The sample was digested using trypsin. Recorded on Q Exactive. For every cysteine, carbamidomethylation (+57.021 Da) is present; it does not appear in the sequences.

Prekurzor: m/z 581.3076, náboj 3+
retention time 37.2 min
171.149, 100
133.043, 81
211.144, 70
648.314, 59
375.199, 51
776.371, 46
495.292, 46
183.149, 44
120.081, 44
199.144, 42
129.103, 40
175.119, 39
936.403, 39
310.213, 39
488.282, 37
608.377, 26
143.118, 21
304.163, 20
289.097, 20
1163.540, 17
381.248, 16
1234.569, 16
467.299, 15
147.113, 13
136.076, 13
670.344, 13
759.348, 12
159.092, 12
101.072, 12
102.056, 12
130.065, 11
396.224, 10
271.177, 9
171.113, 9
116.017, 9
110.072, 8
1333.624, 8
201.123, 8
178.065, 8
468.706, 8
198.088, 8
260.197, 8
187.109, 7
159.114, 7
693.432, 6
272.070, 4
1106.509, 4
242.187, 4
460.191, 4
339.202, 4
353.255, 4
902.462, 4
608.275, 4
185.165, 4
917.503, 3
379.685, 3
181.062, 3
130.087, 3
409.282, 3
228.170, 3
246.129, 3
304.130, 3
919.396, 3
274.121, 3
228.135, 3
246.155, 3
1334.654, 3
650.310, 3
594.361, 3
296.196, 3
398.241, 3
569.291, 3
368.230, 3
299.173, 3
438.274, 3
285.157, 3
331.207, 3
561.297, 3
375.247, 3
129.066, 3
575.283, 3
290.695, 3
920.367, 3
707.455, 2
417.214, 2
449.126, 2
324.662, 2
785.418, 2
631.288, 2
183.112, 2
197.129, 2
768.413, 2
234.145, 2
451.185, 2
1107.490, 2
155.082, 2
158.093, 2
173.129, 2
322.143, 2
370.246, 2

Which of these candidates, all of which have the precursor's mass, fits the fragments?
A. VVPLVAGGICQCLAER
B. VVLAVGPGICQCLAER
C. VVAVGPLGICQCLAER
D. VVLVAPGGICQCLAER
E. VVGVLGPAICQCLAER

Answer: A, VVPLVAGGICQCLAER. The counts of b and y ions that match are 17 for A, 12 for B, 12 for C, 13 for D and 11 for E.

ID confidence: 0.99
Marked peaks: 175.119 [y1] | 304.163 [y2] | 375.199 [y3] | 488.282 [y4] | 648.314 [y5] | 324.662 [y5 2+] | 776.371 [y6] | 936.403 [y7] | 468.706 [y7 2+] | 1106.509 [y9] | 1163.540 [y10] | 1234.569 [y11] | 1333.624 [y12] | 199.144 [b2] | 296.196 [b3] | 409.282 [b4] | 693.432 [b8] | 158.093 [y1-NH3] | 631.288 [y5-NH3] | 759.348 [y6-NH3] | 379.685 [y6-H2O 2+] | 460.191 [y7-NH3 2+] | 171.149 [a2] | 129.066 [int AG] | 143.118 [int VA-CO] | 171.113 [int VA] | 183.149 [int PL-CO] | 197.129 [int VP] | 211.144 [int PL] | 228.135 [int VAG] | 246.129 [int IC-CO] | 274.121 [int IC] | 285.157 [int VAGG] | 289.097 [int CQ] | 299.173 [int AGGI] | 310.213 [int VPL] | 381.248 [int PLVA] | 438.274 [int PLVAG] | 449.126 [int CQC] | 495.292 [int PLVAGG] | 101.072 [immonium Q] | 102.056 [immonium E] | 133.043 [immonium C(cam)]